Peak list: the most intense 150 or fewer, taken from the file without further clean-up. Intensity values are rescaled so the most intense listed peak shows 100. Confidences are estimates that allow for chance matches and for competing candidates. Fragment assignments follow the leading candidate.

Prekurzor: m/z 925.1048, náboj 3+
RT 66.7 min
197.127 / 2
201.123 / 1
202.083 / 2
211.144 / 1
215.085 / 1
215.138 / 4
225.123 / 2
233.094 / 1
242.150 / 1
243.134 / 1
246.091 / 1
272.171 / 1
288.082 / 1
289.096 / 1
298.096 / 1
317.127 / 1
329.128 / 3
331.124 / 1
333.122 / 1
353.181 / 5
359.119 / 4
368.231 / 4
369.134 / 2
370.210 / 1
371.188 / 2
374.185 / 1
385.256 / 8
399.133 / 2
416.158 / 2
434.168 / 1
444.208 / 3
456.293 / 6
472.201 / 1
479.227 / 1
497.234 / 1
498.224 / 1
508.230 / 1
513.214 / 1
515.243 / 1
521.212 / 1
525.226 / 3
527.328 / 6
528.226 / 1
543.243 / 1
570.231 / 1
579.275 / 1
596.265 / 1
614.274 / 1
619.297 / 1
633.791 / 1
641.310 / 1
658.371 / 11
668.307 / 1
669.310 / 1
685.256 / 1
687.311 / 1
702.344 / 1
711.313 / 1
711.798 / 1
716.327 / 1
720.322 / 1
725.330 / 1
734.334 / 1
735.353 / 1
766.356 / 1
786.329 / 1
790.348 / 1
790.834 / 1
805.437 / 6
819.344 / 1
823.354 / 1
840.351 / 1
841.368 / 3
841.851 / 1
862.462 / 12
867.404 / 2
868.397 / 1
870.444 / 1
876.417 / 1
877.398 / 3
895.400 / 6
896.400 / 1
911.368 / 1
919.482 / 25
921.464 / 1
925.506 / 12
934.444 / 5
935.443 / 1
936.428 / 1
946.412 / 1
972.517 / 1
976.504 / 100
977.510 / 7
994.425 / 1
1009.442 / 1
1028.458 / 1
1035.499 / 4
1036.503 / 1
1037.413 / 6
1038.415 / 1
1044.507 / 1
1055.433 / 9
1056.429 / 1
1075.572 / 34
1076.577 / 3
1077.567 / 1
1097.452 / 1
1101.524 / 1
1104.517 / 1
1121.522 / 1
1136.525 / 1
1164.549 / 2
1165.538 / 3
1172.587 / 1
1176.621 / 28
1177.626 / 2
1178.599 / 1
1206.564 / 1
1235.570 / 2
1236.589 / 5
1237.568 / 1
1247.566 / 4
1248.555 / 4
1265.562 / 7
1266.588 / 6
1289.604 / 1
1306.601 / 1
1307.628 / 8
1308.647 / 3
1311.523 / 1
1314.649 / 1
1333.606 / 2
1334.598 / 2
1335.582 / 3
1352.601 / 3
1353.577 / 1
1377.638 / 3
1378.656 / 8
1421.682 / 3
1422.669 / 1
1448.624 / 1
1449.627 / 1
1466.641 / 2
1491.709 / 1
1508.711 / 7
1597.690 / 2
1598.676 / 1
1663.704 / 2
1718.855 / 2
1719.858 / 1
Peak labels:
y3 +PIR 385.256
y4 +A 456.293
y5 +A 527.328
y6 +M 658.371
y7 +F 805.437
y8 +G 862.462
y9 +G 919.482
y10 +G 976.504
y11 +V 1075.572
y12 +T 1176.621
y14 +NM 1421.682
y15 +S 1508.711
y17 +PI 1718.855
b2 +EL 243.134
b3 +Q 371.188
b6 +C(+57.02)GV 687.311
b8 +AH 895.400
b9 +C(+57.02) 1055.433
b9 2+ 528.226
b11 +PI 1265.562
b12 +S 1352.601
b13 +N 1466.641
b14 +M 1597.690
y3-NH3 368.231
y14-H2O 2+ 702.344
y15-NH3 1491.709
y20-NH3 2+ 1035.499
b2-H2O 225.123
b3-H2O 353.181
b4-H2O 513.214
b5-H2O 570.231
b8-H2O 877.398
b9-H2O 1037.413
b11-H2O 1247.566
b12-H2O 1334.598
b12-NH3 1335.582
b12-NH3 2+ 668.307
b13-H2O 1448.624
b14-H2O 2+ 790.348
b14-NH3 2+ 790.834
b15-NH3 2+ 841.368
a2 215.138
int(IS) 201.123
int(SN) 202.083
int(PI) 211.144
int(MT-H2O) 215.085
int(MT) 233.094
int(LQ) 242.150
int(NM) 246.091
int(QC(+57.02)) 289.096
int(HC(+57.02)) 298.096
int(C(+57.02)GV) 317.127
int(SNM) 333.122
int(AHC(+57.02)) 369.134
int(SNMT) 434.168
int(HC(+57.02)PI) 508.230
b8 13C 896.400
y10 13C 977.510
b9-H2O 13C 1038.415
b9 13C 1056.429
y11 13C 1076.577
y12 13C 1177.626
b13-H2O 13C 1449.627
y17 13C 1719.858
Ranked matches:
1. ELQC(+57.02)GVAHC(+57.02)PISNMTVGGGFMAAPIR, probability 99%
Mods: carbamidomethylation on C4 and carbamidomethylation on C9 | Molecular formula: C117H189N35O35S4 | Theoretical neutral mass: 2772.2968 Da | Error: -1.5 ppm | Intensity explained: 71% | Backbone bonds with an ion: 18 of 25 | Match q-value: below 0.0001 | Protein's organism: Sordaria macrospora | Neutral mass: 2772.293 Da | Order not fixed by the main ion series: E1-L2, C4-V6, A7-H8, P10-I11, P24-R26

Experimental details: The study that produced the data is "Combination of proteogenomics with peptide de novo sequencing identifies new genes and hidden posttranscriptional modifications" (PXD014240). The sample comes from Sordaria macrospora. Conditions of this sample: strain: R19027 (wild type); genotype: wild type; genome: PRJNA391581; material: mycelium; time: 7 days; medium: BMM liquid medium; method: trypsin digestion, pH 8. Digestion: trypsin.